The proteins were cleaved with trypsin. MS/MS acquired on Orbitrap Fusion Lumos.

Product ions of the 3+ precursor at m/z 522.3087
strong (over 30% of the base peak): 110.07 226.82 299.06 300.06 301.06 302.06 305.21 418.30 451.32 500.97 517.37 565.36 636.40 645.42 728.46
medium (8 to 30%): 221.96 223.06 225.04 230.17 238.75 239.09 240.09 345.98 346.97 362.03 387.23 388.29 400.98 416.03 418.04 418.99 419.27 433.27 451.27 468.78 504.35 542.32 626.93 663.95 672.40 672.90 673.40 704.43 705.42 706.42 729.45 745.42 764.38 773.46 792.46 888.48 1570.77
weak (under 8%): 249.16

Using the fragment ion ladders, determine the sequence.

Precursor at m/z 522.3087 and 3+, hence neutral mass 1563.904 Da.

y ions, from the C-terminus, starting at water plus a proton (19.018):
y1 451.32: +432.30 = K(+304.21)
y2 565.36: +114.04 = N
y3 636.40: +71.04 = A
y4 773.46: +137.06 = H
Last y -> MH+ (whole peptide): 791.45 = residues left unassigned

b series, N-terminal residue first, counted from a proton (1.007):
b1 418.30: +417.29 = L/I with the terminal +304.21
b2 517.37: +99.07 = V
b3 645.42: +128.05 = Q
b4 792.46: +147.04 = M(+15.99)

The matched peptide is [+304.2071]-IVQM[+15.9949]HANK[+304.2071], calculated mass 1563.905 Da. These steps cannot tell L from I.

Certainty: 99%
Matched peaks:
| m/z | ion |
|---|---|
| 110.07 | immonium H |
| 305.21 | intact tag |
| 387.23 | y4^2+ |
| 418.30 | b1 |
| 451.32 | y1 |
| 500.97 | parent-CH4SO^3+ |
| 517.37 | b2 |
| 565.36 | y2 |
| 636.40 | y3 |
| 645.42 | b3 |
| 728.46 | b4-CH4SO |
| 773.46 | y4 |
| 792.46 | b4 |